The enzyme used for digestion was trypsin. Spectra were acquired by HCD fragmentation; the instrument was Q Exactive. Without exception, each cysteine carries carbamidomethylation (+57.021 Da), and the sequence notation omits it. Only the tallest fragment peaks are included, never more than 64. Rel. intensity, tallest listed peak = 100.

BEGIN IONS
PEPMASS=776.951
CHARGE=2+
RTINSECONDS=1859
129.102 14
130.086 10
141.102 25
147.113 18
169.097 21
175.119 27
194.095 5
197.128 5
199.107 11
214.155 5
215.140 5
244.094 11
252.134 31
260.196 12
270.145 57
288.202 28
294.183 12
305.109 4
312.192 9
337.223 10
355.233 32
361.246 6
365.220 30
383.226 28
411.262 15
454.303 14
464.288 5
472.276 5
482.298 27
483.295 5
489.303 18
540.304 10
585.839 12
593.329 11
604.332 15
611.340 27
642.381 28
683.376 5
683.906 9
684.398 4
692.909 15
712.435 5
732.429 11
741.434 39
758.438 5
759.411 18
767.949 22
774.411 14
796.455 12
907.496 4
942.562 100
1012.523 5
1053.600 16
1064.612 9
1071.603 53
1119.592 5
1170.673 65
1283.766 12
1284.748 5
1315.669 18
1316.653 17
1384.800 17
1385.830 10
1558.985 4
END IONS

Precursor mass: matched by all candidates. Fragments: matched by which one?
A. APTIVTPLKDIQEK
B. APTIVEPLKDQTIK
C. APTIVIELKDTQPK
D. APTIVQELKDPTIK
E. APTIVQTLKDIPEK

Candidate B. Tally of matched b and y ions: 13 for A, 21 for B, 13 for C, 16 for D and 14 for E.

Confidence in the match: 0.99
Peaks accounted for:
- 147.11: y1
- 260.20: y2
- 361.25: y3
- 489.30: y4
- 604.33: y5
- 732.43: y6
- 942.56: y8
- 1071.60: y9
- 1170.67: y10
- 585.84: y10 2+
- 1283.77: y11
- 642.38: y11 2+
- 1384.80: y12
- 692.91: y12 2+
- 741.43: y13 2+
- 169.10: b2
- 270.15: b3
- 383.23: b4
- 482.30: b5
- 611.34: b6
- 1064.61: b10
- 129.10: y1-H2O
- 130.09: y1-NH3
- 472.28: y4-NH3
- 1053.60: y9-H2O
- 683.91: y12-H2O 2+
- 684.40: y12-NH3 2+
- 252.13: b3-H2O
- 365.22: b4-H2O
- 464.29: b5-H2O
- 593.33: b6-H2O
- 141.10: a2
- 355.23: a4
- 454.30: a5
- 767.95: precursor-H2O 2+
- 197.13: int. TI-H2O
- 199.11: int. PT
- 215.14: int. TI
- 244.09: int. DQ
- 294.18: int. PTI-H2O
- 312.19: int. PTI
- 411.26: int. PTIV
- 540.30: int. PTIVE
- 683.38: int. PLKDQT